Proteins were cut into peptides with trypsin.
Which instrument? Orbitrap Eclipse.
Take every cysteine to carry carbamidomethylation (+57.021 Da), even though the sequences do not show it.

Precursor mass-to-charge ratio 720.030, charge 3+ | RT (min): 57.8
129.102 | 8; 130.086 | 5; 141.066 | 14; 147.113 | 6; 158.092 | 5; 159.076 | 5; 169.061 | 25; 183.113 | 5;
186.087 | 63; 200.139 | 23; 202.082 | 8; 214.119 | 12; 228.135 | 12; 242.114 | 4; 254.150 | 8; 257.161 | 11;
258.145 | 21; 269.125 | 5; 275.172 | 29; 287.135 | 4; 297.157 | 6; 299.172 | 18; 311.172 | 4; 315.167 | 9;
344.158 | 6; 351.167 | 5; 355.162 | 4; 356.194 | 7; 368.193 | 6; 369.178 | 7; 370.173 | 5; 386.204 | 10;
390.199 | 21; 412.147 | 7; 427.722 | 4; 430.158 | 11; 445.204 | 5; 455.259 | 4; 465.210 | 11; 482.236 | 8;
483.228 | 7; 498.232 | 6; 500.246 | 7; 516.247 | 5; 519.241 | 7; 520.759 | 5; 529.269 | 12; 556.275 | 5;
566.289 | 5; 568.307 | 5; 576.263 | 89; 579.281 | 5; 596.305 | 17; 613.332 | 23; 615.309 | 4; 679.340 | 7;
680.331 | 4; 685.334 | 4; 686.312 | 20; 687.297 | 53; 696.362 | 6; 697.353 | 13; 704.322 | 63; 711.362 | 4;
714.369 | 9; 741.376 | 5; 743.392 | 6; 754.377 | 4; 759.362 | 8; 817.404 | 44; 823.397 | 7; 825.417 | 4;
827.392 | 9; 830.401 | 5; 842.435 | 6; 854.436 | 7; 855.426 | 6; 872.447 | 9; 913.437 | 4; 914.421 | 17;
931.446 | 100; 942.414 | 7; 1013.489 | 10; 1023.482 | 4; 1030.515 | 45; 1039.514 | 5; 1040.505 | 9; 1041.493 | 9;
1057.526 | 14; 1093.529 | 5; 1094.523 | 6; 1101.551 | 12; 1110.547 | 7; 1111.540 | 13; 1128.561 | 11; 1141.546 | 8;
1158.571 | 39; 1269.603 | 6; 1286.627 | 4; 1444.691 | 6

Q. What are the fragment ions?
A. 129.102 y1-18; 130.086 y1-17; 141.066 internal-TG-18; 147.113 y1; 158.092 a2; 159.076 internal-TG; 169.061 b2-17; 186.087 b2; 200.139 internal-NI-28; 202.082 internal-SN; 214.119 internal-VN; 228.135 internal-NI; 257.161 y2-18; 258.145 y2-17; 269.125 internal-GTQ-18; 275.172 y2; 287.135 internal-GTQ; 297.157 internal-NIS-18; 299.172 b3; 315.167 internal-NIS; 344.158 internal-GTQG; 356.194 internal-NIQ; 368.193 b4-18; 369.178 b4-17; 386.204 b4; 390.199 y3; 430.158 internal-QGED; 455.259 internal-VNIQ; 482.236 b5-18; 500.246 b5; 519.241 y4; 576.263 y5; 596.305 b6-17; 613.332 b6; 685.334 y13-18^2; 686.312 y6-18; 687.297 y6-17; 696.362 b7-18; 697.353 b7-17; 704.322 y6; 714.369 b7; 754.377 b8-17; 817.404 y7; 854.436 b9-18; 855.426 b9-17; 872.447 b9; 913.437 y8-18; 914.421 y8-17; 931.446 y8; 1013.489 y9-17; 1030.515 y9; 1039.514 b11-18; 1040.505 b11-17; 1057.526 b11; 1101.551 y10; 1110.547 b12-18; 1111.540 b12-17; 1128.561 b12; 1141.546 y11-17; 1158.571 y11; 1269.603 y12-17; 1286.627 y12; 1444.691 y14

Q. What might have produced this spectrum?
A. ANISNLTGTQGAVNIQGEDQK
Estimated probability: 0.99
Lower-ranked matches: none in contention

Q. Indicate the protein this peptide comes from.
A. Fructose-1,6-bisphosphatase, chloroplastic (FBP, P46275, Pisum sativum), residues 109 to 129; the same sequence is also encoded elsewhere (other genes: 4).

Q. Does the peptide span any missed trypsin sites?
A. Missed cleavages: none.

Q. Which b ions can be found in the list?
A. b2, b3, b4, b5, b6, b7, b9, b11 and b12.

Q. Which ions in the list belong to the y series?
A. y1, y2, y3, y4, y5, y6, y7, y8, y9, y10, y11, y12 and y14.